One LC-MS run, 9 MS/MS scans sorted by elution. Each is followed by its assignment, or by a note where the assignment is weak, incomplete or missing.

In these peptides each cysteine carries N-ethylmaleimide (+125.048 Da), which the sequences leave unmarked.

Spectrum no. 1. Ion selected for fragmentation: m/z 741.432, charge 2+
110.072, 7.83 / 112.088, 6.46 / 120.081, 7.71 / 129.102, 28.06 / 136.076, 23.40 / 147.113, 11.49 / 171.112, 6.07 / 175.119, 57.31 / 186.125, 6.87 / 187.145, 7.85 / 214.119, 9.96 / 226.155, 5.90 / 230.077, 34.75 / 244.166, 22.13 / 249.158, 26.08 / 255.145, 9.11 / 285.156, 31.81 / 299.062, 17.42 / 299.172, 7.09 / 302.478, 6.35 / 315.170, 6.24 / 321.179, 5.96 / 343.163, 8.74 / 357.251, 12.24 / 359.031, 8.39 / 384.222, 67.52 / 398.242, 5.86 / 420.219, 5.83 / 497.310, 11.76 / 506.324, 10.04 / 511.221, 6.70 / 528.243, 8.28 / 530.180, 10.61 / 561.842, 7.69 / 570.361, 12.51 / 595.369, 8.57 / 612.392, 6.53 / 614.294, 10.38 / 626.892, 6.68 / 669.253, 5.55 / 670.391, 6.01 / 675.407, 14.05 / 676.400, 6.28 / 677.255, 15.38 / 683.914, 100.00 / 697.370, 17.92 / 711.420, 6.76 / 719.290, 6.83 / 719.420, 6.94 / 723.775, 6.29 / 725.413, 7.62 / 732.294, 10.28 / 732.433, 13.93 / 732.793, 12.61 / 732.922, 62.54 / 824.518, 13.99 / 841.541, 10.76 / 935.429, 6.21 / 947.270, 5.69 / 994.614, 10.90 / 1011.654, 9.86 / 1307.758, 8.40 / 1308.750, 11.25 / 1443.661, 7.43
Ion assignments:
112.088 → imm. R-NH3
171.112 → internal GI
175.119 → y1
226.155 → internal KP
230.077 → b2
299.172 → internal IQG
315.170 → a3
343.163 → b3
398.242 → internal TKPA
497.310 → y9-H2O++
506.324 → y9++
511.221 → b5-NH3
528.243 → b5
561.842 → y10-NH3++
570.361 → y10++
595.369 → y5-NH3
612.392 → y5
626.892 → y11++
675.407 → y12-NH3++
683.914 → y12++
732.433 → precursor-H2O++
732.922 → precursor-NH3++
824.518 → y7-NH3
841.541 → y7
994.614 → y9-NH3
1011.654 → y9
1307.758 → b12
Best match: DNIQGITKPAIRR (confidence 95%)
Organism: Rattus norvegicus; Neutral mass: 1480.849 Da; Order not fixed by the main ion series: T7-K8, P9-R12

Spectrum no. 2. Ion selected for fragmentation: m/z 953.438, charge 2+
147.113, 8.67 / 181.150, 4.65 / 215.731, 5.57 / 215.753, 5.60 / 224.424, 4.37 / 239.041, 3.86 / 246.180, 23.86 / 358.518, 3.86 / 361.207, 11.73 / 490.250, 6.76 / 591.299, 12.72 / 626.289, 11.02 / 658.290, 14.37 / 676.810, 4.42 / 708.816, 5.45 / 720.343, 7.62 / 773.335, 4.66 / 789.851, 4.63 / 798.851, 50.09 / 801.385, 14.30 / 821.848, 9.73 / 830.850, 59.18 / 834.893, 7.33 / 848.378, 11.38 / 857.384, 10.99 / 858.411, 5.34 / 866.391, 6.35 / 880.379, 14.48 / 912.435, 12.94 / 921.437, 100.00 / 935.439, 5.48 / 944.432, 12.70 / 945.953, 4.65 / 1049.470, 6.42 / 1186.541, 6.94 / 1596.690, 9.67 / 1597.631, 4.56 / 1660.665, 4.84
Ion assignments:
147.113 → y1
246.180 → y2
361.207 → y3
490.250 → y4
591.299 → y5
658.290 → b11++
708.816 → b12++
720.343 → y6
773.335 → b13++
801.385 → b7
821.848 → b14-H2O++
830.850 → b14++
857.384 → y7
880.379 → b15++
921.437 → precursor-CH4SO++
944.432 → precursor-H2O++
1049.470 → b9
1186.541 → b10
1596.690 → b14-CH4SO
1660.665 → b14
Best match: LGLMRDDTM[Oxidation]HETEDVK (confidence 95%) or LGLM[Oxidation]RDDTMHETEDVK (confidence 5%)
Organism: Rattus norvegicus; Neutral mass: 1904.861 Da; Order not fixed by the main ion series: L1-D7, T8-M9

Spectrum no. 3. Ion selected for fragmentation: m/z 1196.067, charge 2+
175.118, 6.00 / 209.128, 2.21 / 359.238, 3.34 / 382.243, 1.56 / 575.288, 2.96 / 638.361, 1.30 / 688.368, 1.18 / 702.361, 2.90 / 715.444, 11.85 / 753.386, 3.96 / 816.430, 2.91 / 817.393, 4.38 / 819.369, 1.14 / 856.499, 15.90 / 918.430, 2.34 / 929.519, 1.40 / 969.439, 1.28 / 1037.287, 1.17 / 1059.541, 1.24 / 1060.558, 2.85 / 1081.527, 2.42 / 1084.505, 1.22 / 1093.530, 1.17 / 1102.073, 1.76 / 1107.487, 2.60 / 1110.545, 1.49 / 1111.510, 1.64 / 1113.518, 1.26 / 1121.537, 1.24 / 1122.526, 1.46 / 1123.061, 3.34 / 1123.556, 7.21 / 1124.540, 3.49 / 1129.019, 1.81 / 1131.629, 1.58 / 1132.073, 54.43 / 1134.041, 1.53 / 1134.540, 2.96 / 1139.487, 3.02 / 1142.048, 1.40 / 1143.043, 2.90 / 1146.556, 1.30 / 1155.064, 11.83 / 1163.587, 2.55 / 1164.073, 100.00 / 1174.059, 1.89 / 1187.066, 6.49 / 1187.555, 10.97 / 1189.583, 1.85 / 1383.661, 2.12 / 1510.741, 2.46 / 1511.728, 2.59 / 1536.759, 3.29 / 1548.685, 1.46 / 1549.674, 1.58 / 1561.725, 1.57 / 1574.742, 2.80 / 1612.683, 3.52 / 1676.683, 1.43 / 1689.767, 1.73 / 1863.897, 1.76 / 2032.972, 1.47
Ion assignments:
175.118 → y1
359.238 → y3
638.361 → b6-CH4SO
702.361 → b6
715.444 → y6
753.386 → b7-CH4SO
918.430 → b8
1060.558 → y9
1187.066 → precursor-H2O++
1187.555 → precursor-NH3++
1510.741 → y13-CH4SO
1574.742 → y13
1612.683 → b14-CH4SO
1676.683 → b14
1689.767 → y14
Best match: LGLM[Oxidation]RDDTM[Oxidation]HETEDVKEAIR (confidence 90%)
Organism: Rattus norvegicus; Neutral mass: 2390.119 Da; Order not fixed by the main ion series: L1-D6, M9-E11, T12-D14, V15-E17, A18-I19

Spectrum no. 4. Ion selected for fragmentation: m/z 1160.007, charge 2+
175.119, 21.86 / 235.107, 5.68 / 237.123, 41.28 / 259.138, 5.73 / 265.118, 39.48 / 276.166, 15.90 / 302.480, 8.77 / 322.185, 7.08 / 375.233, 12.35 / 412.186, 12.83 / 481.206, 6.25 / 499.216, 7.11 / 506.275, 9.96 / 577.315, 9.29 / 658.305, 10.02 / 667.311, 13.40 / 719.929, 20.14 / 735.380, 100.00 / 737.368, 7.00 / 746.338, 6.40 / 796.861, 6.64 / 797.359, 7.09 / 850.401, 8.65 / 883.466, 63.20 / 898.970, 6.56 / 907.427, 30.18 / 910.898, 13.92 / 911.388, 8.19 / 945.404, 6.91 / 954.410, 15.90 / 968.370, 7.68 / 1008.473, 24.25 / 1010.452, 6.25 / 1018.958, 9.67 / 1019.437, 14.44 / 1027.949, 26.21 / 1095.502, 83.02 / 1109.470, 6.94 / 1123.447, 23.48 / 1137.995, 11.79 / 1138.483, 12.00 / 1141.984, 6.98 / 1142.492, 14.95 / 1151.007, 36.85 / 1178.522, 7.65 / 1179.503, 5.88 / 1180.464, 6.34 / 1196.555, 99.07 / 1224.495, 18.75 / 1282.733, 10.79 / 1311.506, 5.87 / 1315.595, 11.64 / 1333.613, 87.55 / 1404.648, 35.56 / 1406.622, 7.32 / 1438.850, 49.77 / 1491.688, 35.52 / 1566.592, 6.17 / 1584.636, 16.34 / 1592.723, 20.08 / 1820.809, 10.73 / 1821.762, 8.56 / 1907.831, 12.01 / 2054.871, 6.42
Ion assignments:
175.119 → y1
235.107 → internal FS
237.123 → a2
259.138 → y2-NH3
265.118 → b2
276.166 → y2
375.233 → y3
412.186 → b3
481.206 → b4-H2O
499.216 → b4
506.275 → y4
577.315 → y5
658.305 → y13-H2O++
667.311 → y13++
735.380 → y7
746.338 → y15++
796.861 → y16++
797.359 → y16++ iso1
850.401 → y8
907.427 → y9
910.898 → y17++
945.404 → y18-H2O++
954.410 → y18++
968.370 → b8-H2O
1008.473 → y10
1018.958 → y19-H2O++
1019.437 → y19-NH3++
1027.949 → y19++
1095.502 → y11
1109.470 → y20++
1123.447 → b9
1151.007 → precursor-H2O++
1196.555 → y12
1224.495 → b10
1311.506 → b11
1315.595 → y13-H2O
1333.613 → y13
1404.648 → y14
1491.688 → y15
1566.592 → b14-H2O
1584.636 → b14
1592.723 → y16
1820.809 → y17
1907.831 → y18
2054.871 → y19
Best match: TYFSCTSAHTSTGDGTAMVTR (confidence 99%)
Organism: Rattus norvegicus; Neutral mass: 2317.999 Da; Order not fixed by the main ion series: G15-T16

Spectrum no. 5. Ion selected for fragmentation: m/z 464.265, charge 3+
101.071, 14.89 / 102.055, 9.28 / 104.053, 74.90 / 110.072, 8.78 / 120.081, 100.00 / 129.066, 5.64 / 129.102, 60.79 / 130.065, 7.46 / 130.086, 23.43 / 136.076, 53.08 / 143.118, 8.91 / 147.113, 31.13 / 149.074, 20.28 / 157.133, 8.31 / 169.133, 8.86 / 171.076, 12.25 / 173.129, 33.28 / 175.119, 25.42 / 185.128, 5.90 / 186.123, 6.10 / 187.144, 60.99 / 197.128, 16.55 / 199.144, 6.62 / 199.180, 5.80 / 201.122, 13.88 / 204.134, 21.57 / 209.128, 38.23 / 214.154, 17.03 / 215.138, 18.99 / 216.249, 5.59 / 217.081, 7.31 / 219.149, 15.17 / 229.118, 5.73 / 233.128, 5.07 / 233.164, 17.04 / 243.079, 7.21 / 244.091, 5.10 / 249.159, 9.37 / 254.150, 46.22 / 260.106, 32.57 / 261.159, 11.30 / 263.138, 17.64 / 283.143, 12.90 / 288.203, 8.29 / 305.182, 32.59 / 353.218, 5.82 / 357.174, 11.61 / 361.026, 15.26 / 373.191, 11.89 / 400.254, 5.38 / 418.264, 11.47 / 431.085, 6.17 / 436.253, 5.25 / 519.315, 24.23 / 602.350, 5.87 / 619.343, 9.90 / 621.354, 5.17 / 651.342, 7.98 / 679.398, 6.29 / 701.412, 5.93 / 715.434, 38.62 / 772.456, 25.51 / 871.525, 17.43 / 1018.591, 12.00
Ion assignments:
101.071 → imm. Q
102.055 → imm. E
136.076 → imm. Y
175.119 → y1
187.144 → a2
197.128 → b2-H2O
215.138 → b2
288.203 → y2
619.343 → b5
772.456 → y6
Best match: TLYQLQAERIR (confidence 30%)
Neutral mass: 1389.773 Da

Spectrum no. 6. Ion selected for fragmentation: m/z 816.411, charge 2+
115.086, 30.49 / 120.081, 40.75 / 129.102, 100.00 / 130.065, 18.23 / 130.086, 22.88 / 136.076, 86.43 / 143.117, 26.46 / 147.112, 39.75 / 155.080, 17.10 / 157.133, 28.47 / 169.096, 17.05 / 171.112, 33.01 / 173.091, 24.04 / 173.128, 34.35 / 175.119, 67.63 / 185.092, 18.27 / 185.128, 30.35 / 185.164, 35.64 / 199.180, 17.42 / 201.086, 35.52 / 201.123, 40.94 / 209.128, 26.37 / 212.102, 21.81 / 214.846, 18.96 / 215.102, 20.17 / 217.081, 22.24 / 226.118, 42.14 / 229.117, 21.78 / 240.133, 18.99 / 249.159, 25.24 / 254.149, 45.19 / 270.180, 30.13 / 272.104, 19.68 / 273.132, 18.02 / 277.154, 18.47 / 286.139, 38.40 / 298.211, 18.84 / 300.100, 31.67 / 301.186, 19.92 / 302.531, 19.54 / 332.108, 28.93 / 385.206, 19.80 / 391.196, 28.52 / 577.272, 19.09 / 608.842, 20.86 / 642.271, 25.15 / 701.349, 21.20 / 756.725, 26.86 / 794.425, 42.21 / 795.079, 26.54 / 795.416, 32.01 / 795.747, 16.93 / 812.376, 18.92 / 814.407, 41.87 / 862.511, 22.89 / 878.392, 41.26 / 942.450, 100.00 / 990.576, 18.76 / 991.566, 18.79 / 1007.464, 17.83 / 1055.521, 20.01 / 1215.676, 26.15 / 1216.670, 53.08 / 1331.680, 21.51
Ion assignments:
129.102 → y1-H2O
130.086 → y1-NH3
136.076 → imm. Y
147.112 → y1
249.159 → a2
277.154 → b2
301.186 → y3
391.196 → b3
577.272 → b4
701.349 → y7
942.450 → y10
Best match: YLNWLPGSPSSEPGK (confidence 80%)
Neutral mass: 1630.807 Da

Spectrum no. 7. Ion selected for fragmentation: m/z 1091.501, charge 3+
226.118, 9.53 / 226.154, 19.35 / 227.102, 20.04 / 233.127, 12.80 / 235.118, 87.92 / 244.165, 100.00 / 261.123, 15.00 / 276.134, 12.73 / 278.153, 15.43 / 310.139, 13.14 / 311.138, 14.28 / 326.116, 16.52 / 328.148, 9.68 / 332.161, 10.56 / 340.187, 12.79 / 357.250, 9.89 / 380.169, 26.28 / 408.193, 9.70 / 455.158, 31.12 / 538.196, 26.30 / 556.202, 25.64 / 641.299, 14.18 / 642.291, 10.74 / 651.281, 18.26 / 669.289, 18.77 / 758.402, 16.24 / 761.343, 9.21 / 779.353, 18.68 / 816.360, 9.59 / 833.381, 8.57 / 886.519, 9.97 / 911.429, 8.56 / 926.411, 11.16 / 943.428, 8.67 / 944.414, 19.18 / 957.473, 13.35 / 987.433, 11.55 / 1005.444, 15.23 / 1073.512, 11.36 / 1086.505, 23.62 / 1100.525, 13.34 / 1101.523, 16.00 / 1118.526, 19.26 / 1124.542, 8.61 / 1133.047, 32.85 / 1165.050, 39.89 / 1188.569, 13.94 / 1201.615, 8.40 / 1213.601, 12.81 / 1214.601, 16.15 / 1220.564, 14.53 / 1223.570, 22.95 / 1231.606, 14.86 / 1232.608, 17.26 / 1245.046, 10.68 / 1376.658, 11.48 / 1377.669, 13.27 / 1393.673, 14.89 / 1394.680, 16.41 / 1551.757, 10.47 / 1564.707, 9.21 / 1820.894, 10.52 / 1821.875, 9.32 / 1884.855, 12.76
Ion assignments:
261.123 → y2-NH3
278.153 → y2
310.139 → internal PET-H2O
326.116 → b2
328.148 → internal PET
332.161 → internal PSF
455.158 → b3
538.196 → b4-H2O
556.202 → b4
641.299 → a5
651.281 → b5-H2O
669.289 → b5
816.360 → b6
926.411 → b7-H2O
944.414 → b7
957.473 → y8
1086.505 → y9
1133.047 → y21-CH4SO++
1165.050 → y21++
1220.564 → y22-NH3++
1223.570 → y10
1376.658 → y12-NH3
1377.669 → y12-NH3 iso1
1393.673 → y12
1394.680 → y12 iso1
1551.757 → y14
1884.855 → y17
Best match: CPETLFQPSFIGM[Oxidation]ESAGIHETTYNSIMK (confidence 90%)
Neutral mass: 3271.481 Da; Order not fixed by the main ion series: C1-P2, P8-I11, G12-E14, S15-A16, G17-I18, T21-I26, M27-K28

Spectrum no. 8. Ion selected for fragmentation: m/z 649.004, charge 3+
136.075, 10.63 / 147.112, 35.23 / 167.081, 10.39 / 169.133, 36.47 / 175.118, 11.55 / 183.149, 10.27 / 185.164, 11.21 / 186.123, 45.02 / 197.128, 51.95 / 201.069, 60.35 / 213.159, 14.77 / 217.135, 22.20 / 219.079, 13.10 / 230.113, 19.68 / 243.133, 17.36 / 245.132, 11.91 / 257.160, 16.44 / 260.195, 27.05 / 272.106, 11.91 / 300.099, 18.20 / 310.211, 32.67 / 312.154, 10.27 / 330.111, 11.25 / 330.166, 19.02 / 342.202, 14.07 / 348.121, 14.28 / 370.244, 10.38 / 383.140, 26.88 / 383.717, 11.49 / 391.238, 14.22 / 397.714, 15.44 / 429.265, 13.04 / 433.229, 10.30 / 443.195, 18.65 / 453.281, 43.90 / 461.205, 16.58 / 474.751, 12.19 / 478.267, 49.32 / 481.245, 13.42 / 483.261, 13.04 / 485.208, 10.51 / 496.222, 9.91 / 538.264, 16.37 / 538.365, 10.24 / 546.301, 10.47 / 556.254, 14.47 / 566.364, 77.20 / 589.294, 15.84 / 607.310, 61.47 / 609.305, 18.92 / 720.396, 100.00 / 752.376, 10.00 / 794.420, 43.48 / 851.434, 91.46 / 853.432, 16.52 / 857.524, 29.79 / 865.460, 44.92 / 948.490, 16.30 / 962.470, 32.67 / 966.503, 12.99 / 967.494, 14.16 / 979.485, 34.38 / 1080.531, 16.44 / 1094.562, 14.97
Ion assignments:
147.112 → y1
169.133 → internal PV-CO
185.164 → internal VI-CO
186.123 → internal GK
197.128 → internal PV
201.069 → internal SM-H2O
213.159 → internal VI
217.135 → internal ML-CO
219.079 → internal SM
230.113 → internal TQ
243.133 → internal LE
245.132 → internal ML
257.160 → b3
260.195 → y2
272.106 → internal CA-CO
300.099 → internal CA
310.211 → internal PVI
312.154 → internal LES-H2O
330.111 → internal ESM-H2O
330.166 → internal LES
348.121 → internal ESM
391.238 → y3
397.714 → b7++
433.229 → b8++
453.281 → b5
461.205 → internal MLES
474.751 → b9-H2O++
478.267 → y4
481.245 → y8-H2O++
538.264 → internal PVIC
538.365 → a6
566.364 → b6
589.294 → y5-H2O
607.310 → y5
609.305 → internal PVICA
720.396 → y6
794.420 → b7
851.434 → y7
865.460 → b8
948.490 → b9-H2O
962.470 → y8-NH3
966.503 → b9
979.485 → y8
1080.531 → y9
1094.562 → b10
Best match: AGKPVICATQMLESMIK (confidence 99%)
Neutral mass: 1943.990 Da; Order not fixed by the main ion series: A1-K3, P4-V5

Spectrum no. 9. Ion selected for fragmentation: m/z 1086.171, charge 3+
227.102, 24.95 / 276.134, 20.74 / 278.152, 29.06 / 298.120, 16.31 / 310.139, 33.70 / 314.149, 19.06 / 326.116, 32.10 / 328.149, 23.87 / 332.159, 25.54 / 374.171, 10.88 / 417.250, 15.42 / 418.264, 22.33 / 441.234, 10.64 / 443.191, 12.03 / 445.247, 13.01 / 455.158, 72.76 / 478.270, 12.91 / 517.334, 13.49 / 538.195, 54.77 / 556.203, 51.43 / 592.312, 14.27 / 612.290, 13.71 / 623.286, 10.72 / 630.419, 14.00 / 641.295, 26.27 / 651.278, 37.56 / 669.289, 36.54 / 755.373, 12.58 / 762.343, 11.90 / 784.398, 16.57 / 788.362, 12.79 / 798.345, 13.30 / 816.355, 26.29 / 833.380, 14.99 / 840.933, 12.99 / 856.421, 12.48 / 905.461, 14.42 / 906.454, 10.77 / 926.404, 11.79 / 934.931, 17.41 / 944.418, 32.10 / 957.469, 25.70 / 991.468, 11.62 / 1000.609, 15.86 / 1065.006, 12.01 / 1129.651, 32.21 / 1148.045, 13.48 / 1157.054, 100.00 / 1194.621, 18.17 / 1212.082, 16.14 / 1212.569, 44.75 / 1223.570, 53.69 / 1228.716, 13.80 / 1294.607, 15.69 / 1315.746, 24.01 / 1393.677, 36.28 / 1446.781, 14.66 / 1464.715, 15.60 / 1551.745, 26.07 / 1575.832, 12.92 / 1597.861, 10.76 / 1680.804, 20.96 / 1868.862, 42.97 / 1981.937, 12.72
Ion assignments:
227.102 → internal PE
276.134 → internal FQ
278.152 → y2
298.120 → a2
310.139 → internal PET-H2O
314.149 → internal PSF-H2O
326.116 → b2
328.149 → internal PET
332.159 → internal PSF
441.234 → internal PETL
445.247 → internal PSFI
455.158 → b3
478.270 → y4
538.195 → b4-H2O
556.203 → b4
592.312 → y5
612.290 → y10++
641.295 → a5
651.278 → b5-H2O
669.289 → b5
755.373 → y6
788.362 → a6
798.345 → b6-H2O
816.355 → b6
856.421 → y7
926.404 → b7-H2O
934.931 → y17++
944.418 → b7
957.469 → y8
991.468 → y18++
1065.006 → y19++
1148.045 → y21-H2O++
1157.054 → y21++
1212.082 → y22-H2O++
1212.569 → y22-NH3++
1223.570 → y10
1294.607 → y23++
1393.677 → y12
1464.715 → y13
1551.745 → y14
1680.804 → y15
1868.862 → y17
1981.937 → y18
Best match: CPETLFQPSFIGMESAGIHETTYNSIMK (confidence 99%)
Neutral mass: 3255.491 Da; Order not fixed by the main ion series: C1-P2, P8-S9, G12-M13, G17-I18, H19-E20, S25-I26, M27-K28
Likely also present: TKQFAPIHAEAPEFIEMSVEQEILVTGIK, charge 3, m/z 1085.90; its peaks: y4 418.264, y5 517.334, y6 630.419, y9 1000.609, y10 1129.651, b11 1194.621, y11 1228.716, y12 1315.746, y13 1446.781, y14 1575.832

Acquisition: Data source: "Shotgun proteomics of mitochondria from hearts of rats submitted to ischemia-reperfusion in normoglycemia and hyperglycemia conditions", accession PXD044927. organism=Rattus norvegicus. Sample details: material: cardiac mitochondria; treatment: ex vivo ischemia-reperfusion; medium: hyperglycemic Krebs-Henseleit buffer. Proteins were proteolysed with trypsin. Note that the instrument was Q Exactive HF.